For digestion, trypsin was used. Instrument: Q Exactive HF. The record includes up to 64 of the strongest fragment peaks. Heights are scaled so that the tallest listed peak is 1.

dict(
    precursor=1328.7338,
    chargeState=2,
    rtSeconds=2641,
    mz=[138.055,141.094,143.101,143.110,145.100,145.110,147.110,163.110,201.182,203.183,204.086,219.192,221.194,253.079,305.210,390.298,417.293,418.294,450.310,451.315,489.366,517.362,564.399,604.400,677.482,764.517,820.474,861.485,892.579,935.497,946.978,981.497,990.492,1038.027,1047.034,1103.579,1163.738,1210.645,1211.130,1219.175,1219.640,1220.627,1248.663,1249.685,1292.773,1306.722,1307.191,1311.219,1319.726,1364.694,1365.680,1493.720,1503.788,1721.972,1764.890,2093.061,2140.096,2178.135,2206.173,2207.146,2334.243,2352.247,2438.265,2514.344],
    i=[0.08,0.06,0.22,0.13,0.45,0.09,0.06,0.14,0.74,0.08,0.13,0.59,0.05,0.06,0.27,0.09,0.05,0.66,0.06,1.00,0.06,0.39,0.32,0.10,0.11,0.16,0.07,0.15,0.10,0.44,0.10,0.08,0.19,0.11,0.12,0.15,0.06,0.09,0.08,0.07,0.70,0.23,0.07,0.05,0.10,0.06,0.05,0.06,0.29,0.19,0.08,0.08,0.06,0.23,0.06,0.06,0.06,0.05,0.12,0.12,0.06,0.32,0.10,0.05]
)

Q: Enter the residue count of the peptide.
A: Its length is 19 residues.

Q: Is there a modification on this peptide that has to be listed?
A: Yes (an iTRAQ 8-plex tag on the N-terminus and an iTRAQ 8-plex tag on K19).

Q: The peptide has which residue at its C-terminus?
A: Lysine (K).

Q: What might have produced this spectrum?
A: (+304.21)-LVSSEDTGRDEATVQSLLK(+304.21) - 99%

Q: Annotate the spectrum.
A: 305.210 whole tag; 390.298 a1; 418.294 b1; 451.315 y1; 489.366 a2; 517.362 b2; 564.399 y2; 604.400 b3; 677.482 y3; 764.517 y4; 820.474 b5; 861.485 y13^2+; 892.579 y5; 935.497 b6; 946.978 b15^2+; 981.497 b16-H2O^2+; 990.492 b16^2+; 1038.027 b17-H2O^2+; 1047.034 b17^2+; 1103.579 b18^2+; 1163.738 y8; 1249.685 b9; 1292.773 y9; 1319.726 p-H2O^2+; 1364.694 b10; 1493.720 b11; 1721.972 y13; 1764.890 b14; 2093.061 b17; 2140.096 y17; 2206.173 b18

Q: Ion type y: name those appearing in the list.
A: y1, y2, y3, y4, y5, y8, y9, y13 and y17.